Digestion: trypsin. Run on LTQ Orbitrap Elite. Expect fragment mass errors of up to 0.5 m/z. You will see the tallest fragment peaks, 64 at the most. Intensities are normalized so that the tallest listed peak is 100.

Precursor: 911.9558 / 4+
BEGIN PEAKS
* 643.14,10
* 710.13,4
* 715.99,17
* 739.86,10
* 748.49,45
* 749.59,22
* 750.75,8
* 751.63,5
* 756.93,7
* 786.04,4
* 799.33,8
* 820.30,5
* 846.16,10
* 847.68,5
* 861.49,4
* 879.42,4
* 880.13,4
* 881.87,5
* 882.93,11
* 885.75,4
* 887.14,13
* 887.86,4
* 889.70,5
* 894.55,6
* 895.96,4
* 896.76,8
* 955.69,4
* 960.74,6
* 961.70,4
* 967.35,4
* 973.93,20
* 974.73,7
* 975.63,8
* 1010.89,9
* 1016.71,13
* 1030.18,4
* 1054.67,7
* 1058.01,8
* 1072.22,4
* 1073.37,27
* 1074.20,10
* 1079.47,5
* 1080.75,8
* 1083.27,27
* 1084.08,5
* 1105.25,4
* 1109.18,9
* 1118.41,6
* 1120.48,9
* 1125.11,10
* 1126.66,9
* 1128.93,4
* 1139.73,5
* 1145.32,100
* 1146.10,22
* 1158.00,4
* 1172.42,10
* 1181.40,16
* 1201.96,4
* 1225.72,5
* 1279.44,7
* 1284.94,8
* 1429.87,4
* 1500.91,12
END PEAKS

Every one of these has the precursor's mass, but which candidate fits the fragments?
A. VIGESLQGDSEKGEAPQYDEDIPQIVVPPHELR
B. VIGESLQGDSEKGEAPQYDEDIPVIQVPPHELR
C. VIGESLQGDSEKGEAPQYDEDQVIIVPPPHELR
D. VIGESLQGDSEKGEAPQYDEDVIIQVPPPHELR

Candidate B, VIGESLQGDSEKGEAPQYDEDIPVIQVPPHELR.

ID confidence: near certain, 99%
Peaks accounted for: 748.49 = y_6; 975.63 = y_8 +QV; 643.14 = y_11^2 +PVI; 960.74 = y_16^2; 1073.37 = y_18^2 +PQ; 887.14 = y_23^3; 1145.32 = y_31^3; 1429.87 = b_14; 1500.91 = b_15 +A; 799.33 = b_16^2 +P; 1181.40 = b_22^2; 1058.01 = b_20-18^2; 749.59 = y_6 M+1